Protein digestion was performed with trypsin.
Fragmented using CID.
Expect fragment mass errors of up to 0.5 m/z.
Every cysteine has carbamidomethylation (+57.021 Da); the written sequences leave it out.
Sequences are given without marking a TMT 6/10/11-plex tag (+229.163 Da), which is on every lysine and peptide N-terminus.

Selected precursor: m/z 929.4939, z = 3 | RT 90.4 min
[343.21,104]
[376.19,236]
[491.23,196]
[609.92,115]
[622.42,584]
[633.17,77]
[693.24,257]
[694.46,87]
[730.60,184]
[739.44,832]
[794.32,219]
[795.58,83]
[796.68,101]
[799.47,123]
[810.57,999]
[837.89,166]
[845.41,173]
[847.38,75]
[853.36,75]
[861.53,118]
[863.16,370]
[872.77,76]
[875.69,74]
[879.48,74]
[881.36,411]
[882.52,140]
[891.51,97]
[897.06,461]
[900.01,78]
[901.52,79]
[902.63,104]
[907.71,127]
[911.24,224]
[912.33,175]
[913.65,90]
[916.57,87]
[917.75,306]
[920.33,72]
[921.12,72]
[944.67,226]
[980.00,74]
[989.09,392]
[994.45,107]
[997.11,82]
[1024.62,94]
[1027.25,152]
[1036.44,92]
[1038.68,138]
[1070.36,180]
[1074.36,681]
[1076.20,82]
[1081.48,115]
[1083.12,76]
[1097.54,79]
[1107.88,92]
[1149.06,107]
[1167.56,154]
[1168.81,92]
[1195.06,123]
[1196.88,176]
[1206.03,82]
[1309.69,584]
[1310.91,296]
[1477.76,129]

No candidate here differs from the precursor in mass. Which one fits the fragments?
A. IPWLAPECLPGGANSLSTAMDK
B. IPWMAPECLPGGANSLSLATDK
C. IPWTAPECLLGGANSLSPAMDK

Candidate A, IPWLAPECLPGGANSLSTAMDK. The number of matched b and y ions is 20 for A, 7 for B and 7 for C.

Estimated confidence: high, 99%
Annotation: 810.57 -> b_5+, 739.44 -> b_4+ or y_13++, 1074.36 -> b_19-H2O++, 622.42 -> y_3+, 1309.69 -> b_9+, 897.06 -> b_15++, 881.36 -> y_6+, 989.09 -> y_17++, 693.24 -> y_4+, 376.19 -> y_1+, 944.67 -> b_16-H2O++, 794.32 -> y_5+, 491.23 -> y_2+, 882.52 -> y_6+ isotope, 1038.68 -> b_18-H2O++, 1477.76 -> y_13+, 907.71 -> b_6+, 1081.48 -> y_8+, 994.45 -> y_7+, 1149.06 -> b_20++, 343.21 -> b_1+, 796.68 -> b_13++, 1024.62 -> y_18++, 1036.44 -> b_7+, 1206.03 -> b_21++, 997.11 -> b_17++, 1083.12 -> b_19++, 853.36 -> b_14++, 879.48 -> a_6+, 980.00 -> y_17-H2O++, 875.69 -> y_15++